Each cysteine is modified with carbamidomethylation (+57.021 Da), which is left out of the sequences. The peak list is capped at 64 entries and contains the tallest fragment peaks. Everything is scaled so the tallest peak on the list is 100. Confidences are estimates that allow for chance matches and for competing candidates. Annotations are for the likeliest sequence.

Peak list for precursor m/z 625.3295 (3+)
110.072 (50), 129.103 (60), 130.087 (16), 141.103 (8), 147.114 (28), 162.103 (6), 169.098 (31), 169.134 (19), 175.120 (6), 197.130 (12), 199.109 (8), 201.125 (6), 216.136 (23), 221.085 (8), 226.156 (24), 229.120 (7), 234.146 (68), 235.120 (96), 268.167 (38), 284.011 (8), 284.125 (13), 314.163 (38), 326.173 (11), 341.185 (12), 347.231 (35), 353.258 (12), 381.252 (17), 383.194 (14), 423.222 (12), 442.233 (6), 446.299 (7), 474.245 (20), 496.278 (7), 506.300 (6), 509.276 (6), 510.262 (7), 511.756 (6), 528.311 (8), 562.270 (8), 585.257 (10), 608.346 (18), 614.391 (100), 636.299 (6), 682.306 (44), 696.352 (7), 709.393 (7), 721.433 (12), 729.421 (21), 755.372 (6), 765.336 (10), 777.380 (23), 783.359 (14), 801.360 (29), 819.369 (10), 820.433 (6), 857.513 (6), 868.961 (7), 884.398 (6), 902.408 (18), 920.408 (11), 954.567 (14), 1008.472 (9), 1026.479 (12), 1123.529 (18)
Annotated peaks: y6 614.391, b2 235.120, y2 234.146, y1-18 129.103, immonium H 110.072, b3-18 314.163, internal PAV 268.167, y3 347.231, internal PA 169.098, b8-18 801.360, y1 147.114, internal PK 226.156, y2-18 216.136, y7 729.421, internal PV-28 169.134, internal PKDPAV 608.346, b9-18 902.408, internal PAVI 381.252, y1-17 130.087, internal DPAV 383.194, y9 954.567, internal DPA 284.125, internal PV 197.130, internal PKD 341.185, internal PVE 326.173, b9 920.408, b8 819.369, internal PVESGD 585.257, y10^2 528.311, internal TP 199.109, internal PA-28 141.103, y17^2 868.961, y4 446.299, internal VE 229.120, internal PPVES 510.262, y16^2 820.433, internal DTPK 442.233, internal PKDPA 509.276, y8 857.513, internal IS 201.125, b15-18^2 755.372
Best match: HPPVESGDTPKDPAVISK
Posterior probability: 99%
PTMs: none
Calculated monoisotopic mass: 1872.9581 Da
Precursor error: +4.5 ppm
Backbone bonds with an ion: 11 of 17
Source protein: DNA (cytosine-5)-methyltransferase 3A (DNMT3A, Q9Y6K1)
Species: Homo sapiens
Precursor neutral mass: 1872.967 Da

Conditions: This sample is of Homo sapiens origin. The protein sample was treated with trypsin for digestion. Fragmentation technique: HCD.